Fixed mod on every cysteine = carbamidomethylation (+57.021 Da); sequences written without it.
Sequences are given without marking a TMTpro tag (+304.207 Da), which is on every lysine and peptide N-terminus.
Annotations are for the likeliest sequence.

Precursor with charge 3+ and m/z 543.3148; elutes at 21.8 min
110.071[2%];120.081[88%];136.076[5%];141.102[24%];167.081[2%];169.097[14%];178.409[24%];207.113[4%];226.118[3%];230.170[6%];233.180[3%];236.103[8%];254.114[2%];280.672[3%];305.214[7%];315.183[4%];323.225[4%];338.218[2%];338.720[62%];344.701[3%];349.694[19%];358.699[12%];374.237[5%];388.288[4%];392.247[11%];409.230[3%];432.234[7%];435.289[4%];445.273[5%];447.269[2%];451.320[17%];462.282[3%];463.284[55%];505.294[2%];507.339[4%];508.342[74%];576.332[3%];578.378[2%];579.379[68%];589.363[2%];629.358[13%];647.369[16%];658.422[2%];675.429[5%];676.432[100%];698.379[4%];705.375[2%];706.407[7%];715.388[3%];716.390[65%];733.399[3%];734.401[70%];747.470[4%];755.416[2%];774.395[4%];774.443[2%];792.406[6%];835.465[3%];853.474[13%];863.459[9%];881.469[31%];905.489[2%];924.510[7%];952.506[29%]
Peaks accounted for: 451.320 y(1) +K | 508.342 y(2) +G | 579.379 y(3) +A | 676.432 y(4) +P | 338.720 y(4)^2 | 747.470 y(5) +A | 374.237 y(5)^2 | 392.247 b(1) +S | 463.284 b(2) +A | 647.369 b(4) +PS | 734.401 b(5) +S | 881.469 b(6) +F | 952.506 b(7) +A | 658.422 y(4)-18 | 445.273 b(2)-18 | 629.358 b(4)-18 | 716.390 b(5)-18 | 863.459 b(6)-18 | 435.289 a(2) | 706.407 a(5) | 853.474 a(6) | 924.510 a(7) | 141.102 AP-28 internal | 169.097 AP internal | 226.118 PAG internal | 120.081 F immonium | 305.214 cleaved tag
Candidate: SAPSSFAPAGK (99%)
Mods: only the fixed ones; Calculated monoisotopic mass: 1626.9227 Da; Matched intensity: 83%; Cleavages seen: 9 of 10; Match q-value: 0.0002; Protein match: Proline and serine-rich protein 2 (PROSER2, Q86WR7); Location: 354-364; Organism: Homo sapiens; Neutral mass: 1626.923 Da; Order taken from the database: P3-S4

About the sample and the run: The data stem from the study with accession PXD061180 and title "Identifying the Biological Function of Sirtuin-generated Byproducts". The biological source of the sample is Homo sapiens. Experimental condition: strain: HCT116; material: cell lysate; extract: soluble fraction after 48-58 °C heat gradient; multiplexed treatments: water control, O-acetyl-ADP-ribose, ADP-ribose, nicotinamide, NAD, AMP (1 mM each). Proteins were subjected to digestion with trypsin. MS instrument: Orbitrap Fusion Lumos | fragmentation: HCD.